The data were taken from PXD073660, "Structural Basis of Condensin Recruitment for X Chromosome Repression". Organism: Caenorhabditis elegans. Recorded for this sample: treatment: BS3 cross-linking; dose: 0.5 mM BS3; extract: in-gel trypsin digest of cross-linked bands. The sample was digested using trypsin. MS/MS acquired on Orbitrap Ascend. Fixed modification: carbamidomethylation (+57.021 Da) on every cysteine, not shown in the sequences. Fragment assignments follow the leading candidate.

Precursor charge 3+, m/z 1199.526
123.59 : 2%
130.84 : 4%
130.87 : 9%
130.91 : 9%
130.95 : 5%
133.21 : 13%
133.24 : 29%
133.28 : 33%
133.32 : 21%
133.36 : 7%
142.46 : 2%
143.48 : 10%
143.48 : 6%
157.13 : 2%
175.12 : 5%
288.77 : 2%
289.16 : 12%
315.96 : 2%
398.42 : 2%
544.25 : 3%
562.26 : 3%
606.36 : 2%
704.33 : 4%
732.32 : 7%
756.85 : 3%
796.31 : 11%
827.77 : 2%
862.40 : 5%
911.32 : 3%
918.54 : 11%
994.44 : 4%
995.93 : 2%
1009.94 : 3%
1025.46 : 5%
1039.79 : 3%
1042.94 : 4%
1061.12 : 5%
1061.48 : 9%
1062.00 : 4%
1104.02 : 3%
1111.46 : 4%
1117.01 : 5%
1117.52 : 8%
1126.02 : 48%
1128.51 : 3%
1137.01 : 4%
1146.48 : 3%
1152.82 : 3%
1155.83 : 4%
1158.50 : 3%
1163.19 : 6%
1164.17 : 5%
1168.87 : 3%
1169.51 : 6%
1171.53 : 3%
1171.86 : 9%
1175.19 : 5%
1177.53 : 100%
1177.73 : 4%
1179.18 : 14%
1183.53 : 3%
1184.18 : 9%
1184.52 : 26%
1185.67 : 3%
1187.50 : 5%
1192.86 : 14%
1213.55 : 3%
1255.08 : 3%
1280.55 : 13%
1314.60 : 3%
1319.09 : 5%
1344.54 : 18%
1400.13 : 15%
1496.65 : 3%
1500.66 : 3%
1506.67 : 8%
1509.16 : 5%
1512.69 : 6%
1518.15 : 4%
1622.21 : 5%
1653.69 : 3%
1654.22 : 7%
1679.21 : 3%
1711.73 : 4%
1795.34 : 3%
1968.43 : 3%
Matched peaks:
1126.02 y20^2
1400.13 y25^2
289.16 y2
1117.52 y20-NH3^2
1512.69 y14
862.40 y8
1025.46 y9
175.12 y1
1117.01 y20-H2O^2
1509.16 y27-H2O^2
1518.15 y27^2
704.33 y6
1042.94 b18^2
1711.73 b31^2
562.26 b5
1213.55 y11
1183.53 y21^2
1314.60 y12
756.85 y14^2
544.25 b5-H2O
157.13 a2
Best match: ALTEM(ox)PDYQAADERPNNQPTTSTYGTANTENR and an aluminium ion in place of three protons (+23.958 Da), position not fixed by the fragments (prob. 40%); none of these (prob. 60%)
Measured neutral mass: 3595.556 Da